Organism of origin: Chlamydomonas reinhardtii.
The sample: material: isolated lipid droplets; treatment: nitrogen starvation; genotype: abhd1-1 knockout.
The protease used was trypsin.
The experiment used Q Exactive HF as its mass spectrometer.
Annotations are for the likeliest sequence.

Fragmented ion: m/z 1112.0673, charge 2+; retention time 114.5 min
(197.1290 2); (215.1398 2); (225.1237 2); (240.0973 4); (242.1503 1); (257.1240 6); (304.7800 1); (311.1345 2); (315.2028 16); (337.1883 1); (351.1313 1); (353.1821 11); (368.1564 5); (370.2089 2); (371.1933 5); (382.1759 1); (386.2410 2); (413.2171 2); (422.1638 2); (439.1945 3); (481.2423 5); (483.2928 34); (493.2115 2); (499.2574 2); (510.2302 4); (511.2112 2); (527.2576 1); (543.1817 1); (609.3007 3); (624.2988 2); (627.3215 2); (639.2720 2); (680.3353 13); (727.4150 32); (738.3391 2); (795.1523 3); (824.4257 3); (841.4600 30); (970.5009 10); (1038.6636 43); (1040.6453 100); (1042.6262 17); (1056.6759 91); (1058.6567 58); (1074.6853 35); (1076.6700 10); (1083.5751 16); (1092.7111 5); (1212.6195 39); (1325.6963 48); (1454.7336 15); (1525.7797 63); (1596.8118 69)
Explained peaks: a2 (215.1398); b2-H2O (225.1237); internal-LQ (242.1503); internal-QQ (257.1240); y3 (315.2028); internal-PAPA (337.1883); b3-H2O (353.1821); internal-LQQ (370.2089); b3 (371.1933); y4 (386.2410); internal-PFPA (413.2171); b4-H2O (481.2423); y5 (483.2928); b4 (499.2574); b5-H2O (609.3007); b5 (627.3215); b6-H2O (680.3353); y7 (727.4150); y8-NH3 (824.4257); y8 (841.4600); y9 (970.5009); y10 (1083.5751); y11 (1212.6195); y12 (1325.6963); y13 (1454.7336); y14 (1525.7797); y15 (1596.8118)
Possible identities:
1. ELQQQAAELEIENPFPAPAK (secure)
Chemical formula: C99H155N25O33
Theoretical neutral mass: 2222.1219 Da
Precursor error: -0.8 ppm
Share of listed intensity explained: 52%
Bonds covered: 14 of 19
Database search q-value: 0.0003
Species: Chlamydomonas reinhardtii
Measured neutral mass: 2222.120 Da
Order not shown by the fragments: E1-Q3, P14-F15, P18-K20